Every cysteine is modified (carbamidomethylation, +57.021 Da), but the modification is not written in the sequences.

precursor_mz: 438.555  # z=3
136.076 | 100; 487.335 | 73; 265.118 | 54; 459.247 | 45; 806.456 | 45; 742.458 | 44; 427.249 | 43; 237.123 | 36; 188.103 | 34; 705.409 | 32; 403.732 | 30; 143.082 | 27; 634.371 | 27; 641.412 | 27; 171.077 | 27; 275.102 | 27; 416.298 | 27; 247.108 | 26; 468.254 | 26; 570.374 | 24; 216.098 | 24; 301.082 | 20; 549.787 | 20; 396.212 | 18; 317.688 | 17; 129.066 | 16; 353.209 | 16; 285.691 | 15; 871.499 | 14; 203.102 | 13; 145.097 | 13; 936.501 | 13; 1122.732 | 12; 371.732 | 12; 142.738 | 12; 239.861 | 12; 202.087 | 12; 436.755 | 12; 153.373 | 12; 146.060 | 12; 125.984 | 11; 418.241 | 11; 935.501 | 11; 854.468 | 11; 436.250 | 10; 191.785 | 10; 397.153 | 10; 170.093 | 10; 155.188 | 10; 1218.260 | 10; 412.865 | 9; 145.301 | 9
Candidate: NTYETAM(+15.99)AIRK
Match probability: 99%
Chemical formula: C55H92N16O19S; Calculated monoisotopic mass: 1312.6445 Da; Intensity explained: 67%; Protein: Large ribosomal subunit protein uL22 (LOC113503318, A0A7E5WJV7); Protein positions: 28-38; Organism: Trichoplusia ni; Measured neutral mass: 1312.643 Da
Matched peaks:
136.08 → Y immonium
487.34 → y_4
265.12 → TY internal
459.25 → y_8-H2O 2+
806.46 → y_7
742.46 → y_7-CH4SO
237.12 → TY-CO internal
188.10 → a_2
705.41 → y_6
403.73 → y_7 2+
634.37 → y_5
641.41 → y_6-CH4SO
416.30 → y_3
247.11 → TY-H2O internal
468.25 → y_8 2+
570.37 → y_5-CH4SO
216.10 → b_2
549.79 → y_9 2+
317.69 → y_5 2+
353.21 → y_6 2+
285.69 → y_5-CH4SO 2+
871.50 → y_8-CH4SO
936.50 → y_8 M+1
371.73 → y_7-CH4SO 2+
935.50 → y_8

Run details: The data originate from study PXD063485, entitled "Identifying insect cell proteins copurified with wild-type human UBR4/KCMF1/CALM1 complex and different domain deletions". The sample analysed here came from Trichoplusia ni. Protein digestion was performed with trypsin. Acquisition: HCD on Orbitrap Exploris 480.